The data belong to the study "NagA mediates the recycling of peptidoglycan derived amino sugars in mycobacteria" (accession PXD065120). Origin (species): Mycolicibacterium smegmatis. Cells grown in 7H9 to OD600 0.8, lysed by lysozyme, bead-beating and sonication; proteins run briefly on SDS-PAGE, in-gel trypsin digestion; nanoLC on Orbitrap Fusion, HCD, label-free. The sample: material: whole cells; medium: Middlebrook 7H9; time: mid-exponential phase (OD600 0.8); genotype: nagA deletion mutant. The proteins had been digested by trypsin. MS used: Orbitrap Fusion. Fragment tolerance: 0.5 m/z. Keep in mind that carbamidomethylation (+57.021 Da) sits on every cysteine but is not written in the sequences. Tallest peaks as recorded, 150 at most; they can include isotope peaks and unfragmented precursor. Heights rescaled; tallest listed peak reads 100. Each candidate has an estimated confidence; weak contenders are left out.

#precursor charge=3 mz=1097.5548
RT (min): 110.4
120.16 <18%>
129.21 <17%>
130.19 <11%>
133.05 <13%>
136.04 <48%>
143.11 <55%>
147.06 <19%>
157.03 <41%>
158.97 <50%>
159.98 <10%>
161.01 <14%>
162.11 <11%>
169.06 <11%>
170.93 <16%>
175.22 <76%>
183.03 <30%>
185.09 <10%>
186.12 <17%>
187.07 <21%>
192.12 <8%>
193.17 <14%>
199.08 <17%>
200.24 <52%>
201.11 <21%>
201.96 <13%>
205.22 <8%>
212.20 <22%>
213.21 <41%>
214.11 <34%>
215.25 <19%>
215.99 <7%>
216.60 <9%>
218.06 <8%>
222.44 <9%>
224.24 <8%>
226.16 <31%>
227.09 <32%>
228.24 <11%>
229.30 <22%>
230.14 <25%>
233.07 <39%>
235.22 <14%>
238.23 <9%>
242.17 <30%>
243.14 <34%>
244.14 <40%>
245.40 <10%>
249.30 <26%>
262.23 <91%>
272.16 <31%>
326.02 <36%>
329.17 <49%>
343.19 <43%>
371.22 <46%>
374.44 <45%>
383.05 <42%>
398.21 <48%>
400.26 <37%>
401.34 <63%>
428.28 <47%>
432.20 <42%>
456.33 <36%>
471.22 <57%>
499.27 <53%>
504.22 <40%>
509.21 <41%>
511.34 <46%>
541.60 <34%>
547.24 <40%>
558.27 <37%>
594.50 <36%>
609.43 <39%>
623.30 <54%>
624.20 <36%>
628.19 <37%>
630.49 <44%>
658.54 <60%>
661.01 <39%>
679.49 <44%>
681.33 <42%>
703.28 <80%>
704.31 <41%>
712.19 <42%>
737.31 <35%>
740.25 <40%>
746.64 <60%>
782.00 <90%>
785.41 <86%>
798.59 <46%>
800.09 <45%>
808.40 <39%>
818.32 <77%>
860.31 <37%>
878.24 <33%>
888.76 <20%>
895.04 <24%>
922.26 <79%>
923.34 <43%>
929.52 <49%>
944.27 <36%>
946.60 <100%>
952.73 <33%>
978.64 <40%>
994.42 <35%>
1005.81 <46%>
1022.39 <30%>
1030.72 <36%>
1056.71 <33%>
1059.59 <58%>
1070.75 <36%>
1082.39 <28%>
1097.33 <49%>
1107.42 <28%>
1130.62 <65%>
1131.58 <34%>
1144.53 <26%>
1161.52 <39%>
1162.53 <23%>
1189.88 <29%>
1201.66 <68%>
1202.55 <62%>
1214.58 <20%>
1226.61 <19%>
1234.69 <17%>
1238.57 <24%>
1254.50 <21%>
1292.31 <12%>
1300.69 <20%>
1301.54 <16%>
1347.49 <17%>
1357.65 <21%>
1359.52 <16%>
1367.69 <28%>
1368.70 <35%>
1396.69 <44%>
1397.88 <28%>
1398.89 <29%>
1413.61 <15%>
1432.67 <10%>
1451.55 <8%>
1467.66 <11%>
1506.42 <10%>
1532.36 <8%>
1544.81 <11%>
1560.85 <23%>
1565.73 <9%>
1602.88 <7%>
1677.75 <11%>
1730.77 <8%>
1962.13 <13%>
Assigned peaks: 136.04 Y immonium | 175.22 y1 | 262.23 y2 | 432.20 y4 | 547.24 y5 | 703.28 y7 | 704.31 y7 isotope | 785.41 b8 | 818.32 y8 | 860.31 b18++ | 895.04 b19-H2O++ | 929.52 b10 | 946.60 y9 | 1056.71 y22++ | 1059.59 y10 | 1130.62 y11 | 1131.58 y11 isotope | 1161.52 b12-H2O | 1201.66 y12 | 1202.55 y12 isotope | 1300.69 y13 | 1301.54 y13 isotope | 1432.67 b15-H2O | 1506.42 b32-H2O++
Ranked matches: {"SGEQAAQIGSYSDGVIVGSALVAALQDGVDAVSR": 0.90}
Modified residues: none; Formula: C139H228N40O52; Intensity explained: 24%; Bond coverage: 15 of 33; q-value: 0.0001; From protein: Tryptophan synthase alpha chain (trpA, I7FLJ2); Location: 214-247; Species: Mycolicibacterium smegmatis